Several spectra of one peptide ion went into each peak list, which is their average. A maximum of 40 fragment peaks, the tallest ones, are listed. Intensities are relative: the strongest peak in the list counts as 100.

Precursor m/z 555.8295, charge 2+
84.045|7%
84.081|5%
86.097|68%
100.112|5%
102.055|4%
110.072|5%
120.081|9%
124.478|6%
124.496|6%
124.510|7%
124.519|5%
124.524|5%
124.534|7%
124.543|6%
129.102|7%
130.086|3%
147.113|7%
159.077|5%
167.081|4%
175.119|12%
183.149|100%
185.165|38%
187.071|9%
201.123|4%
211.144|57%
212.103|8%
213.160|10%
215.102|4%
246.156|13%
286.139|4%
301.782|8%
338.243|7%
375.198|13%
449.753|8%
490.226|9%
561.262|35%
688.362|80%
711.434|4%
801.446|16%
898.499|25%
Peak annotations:
m/z 175.119: y1 +R
m/z 246.156: y2 +A
m/z 375.198: y3 +E
m/z 490.226: y4 +D
m/z 561.262: y5 +A
m/z 688.362: y6 +I[Methyl]
m/z 801.446: y7 +I
m/z 898.499: y8 +P
m/z 449.753: y8++
m/z 213.160: b2 +LV
m/z 185.165: a2
m/z 159.077: internal AD-CO
m/z 183.149: internal PI-CO
m/z 187.071: internal AD
m/z 211.144: internal PI
m/z 338.243: internal PII[Methyl]
m/z 84.045: immonium E-H2O
m/z 86.097: immonium L/I
m/z 102.055: immonium E
Shortlist:
  LVPII[Methyl]ADEAR: 99%
Monoisotopic mass: 1109.6445 Da; Backbone bonds with an ion: 8 of 9; Source protein: Pyruvate dehydrogenase E1 component (aceE, P0AFG8); Location: 516-525; Order not fixed by the main ion series: L1-V2

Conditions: Species sampled: Escherichia coli. The method of fragmentation was HCD.